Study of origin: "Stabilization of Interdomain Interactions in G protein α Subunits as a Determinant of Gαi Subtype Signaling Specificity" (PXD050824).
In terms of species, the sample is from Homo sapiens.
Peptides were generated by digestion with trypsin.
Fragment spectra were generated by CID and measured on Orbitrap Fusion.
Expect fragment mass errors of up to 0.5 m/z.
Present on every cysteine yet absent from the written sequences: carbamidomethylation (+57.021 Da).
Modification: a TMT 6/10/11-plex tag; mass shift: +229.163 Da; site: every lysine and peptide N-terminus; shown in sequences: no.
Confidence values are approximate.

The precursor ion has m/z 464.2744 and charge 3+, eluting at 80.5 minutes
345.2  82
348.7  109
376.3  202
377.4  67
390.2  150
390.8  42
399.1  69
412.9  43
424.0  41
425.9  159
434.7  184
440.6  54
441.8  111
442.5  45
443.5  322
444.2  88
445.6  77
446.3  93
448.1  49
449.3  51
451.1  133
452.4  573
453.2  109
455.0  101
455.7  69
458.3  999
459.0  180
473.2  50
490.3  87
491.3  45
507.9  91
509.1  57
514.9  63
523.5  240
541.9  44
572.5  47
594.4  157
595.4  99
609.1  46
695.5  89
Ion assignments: {"y1": 376.3, "y2": 523.5, "y3": 594.4, "y4": 695.5, "b1": 345.2, "b6++": 434.7, "b6-H2O++": 425.9, "b4++ or y4++": 348.7, "y1 isotope": 377.4}
Candidate peptides:
#1 DLHTTAFK - 99%
PTMs: only the fixed ones
Chemical formula: C58[13C]8H105N13[15N]2O17
Intensity explained: 24%
Protein match: General transcription factor 3C polypeptide 1 (GTF3C1, Q12789)
Protein positions: 196-203
Taxon: Homo sapiens
Neutral mass: 1389.801 Da
Residues whose order the peaks leave open: L2-T4